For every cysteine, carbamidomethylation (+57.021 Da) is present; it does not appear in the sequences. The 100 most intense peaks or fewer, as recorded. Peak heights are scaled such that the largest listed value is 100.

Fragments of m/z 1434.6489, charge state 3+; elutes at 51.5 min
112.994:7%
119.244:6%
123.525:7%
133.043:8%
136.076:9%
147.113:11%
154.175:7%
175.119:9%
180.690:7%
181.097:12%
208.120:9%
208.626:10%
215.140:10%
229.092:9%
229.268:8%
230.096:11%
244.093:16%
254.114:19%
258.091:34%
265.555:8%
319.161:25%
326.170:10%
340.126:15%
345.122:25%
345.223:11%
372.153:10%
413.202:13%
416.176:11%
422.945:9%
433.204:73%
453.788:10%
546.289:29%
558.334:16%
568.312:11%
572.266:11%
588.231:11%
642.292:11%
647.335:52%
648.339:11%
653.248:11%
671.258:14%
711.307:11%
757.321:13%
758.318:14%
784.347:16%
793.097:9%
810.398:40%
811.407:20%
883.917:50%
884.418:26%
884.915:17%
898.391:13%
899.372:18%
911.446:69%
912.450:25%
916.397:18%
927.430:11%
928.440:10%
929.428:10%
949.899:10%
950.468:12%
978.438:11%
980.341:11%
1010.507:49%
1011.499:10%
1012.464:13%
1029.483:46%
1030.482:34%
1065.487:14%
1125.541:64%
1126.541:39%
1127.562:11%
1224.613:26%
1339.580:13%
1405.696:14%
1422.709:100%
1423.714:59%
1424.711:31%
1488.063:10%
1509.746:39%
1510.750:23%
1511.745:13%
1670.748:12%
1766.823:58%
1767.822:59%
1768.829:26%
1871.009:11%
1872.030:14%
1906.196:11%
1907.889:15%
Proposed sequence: TDQDQTLNIYM[+15.9949]GYYGIENNQASPCSPTVDVTYTINGDK
Certainty: 90%
Molecular formula: C183H277N47O69S2
Precursor error: +4.6 ppm
Explained intensity: 77%
Cleavages seen: 18 of 37
Peak identities:
ion	m/z
y13	1422.709
y4	433.204
y8	911.446
y10	1125.541
y13 isotope	1423.714
y16 isotope	1767.822
y16	1766.823
y6	647.335
y16++	883.917
y9	1010.507
b9	1029.483
y7	810.398
y14	1509.746
y10 isotope	1126.541
b9 isotope	1030.482
int(PC)	258.091
y13 2nd isotope	1424.711
y5	546.289
y16++ isotope	884.418
y16 2nd isotope	1768.829
y11	1224.613
y3	319.161
int(SPC)	345.122
y8 isotope	912.450
y14 isotope	1510.750
y7 isotope	811.407
b8-NH3	899.372
b8	916.397
y16++ 2nd isotope	884.915
b7-H2O	784.347
int(DQ)	244.093
b6-H2O	671.258
y13-NH3	1405.696
y14 2nd isotope	1511.745
b9-NH3	1012.464
int(PTVD)	413.202
b11	1339.580
b8-H2O	898.391
y1	147.113
b5	588.231
y4-NH3	416.176
y17++	927.430
int(PC-CO)	230.096
y6 isotope	648.339
int(PCSPTV)	642.292
int(QDQ)	372.153
int(TL)	215.140
imm Y	136.076
int(NN)	229.092
imm C(cam)	133.043

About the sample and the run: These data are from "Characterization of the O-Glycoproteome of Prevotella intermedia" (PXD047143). The biological source of the sample is Prevotella intermedia ATCC 25611 = DSM 20706. Sample conditions: strain: ATCC 25611. Protease: trypsin. These spectra were measured on Orbitrap Fusion Lumos.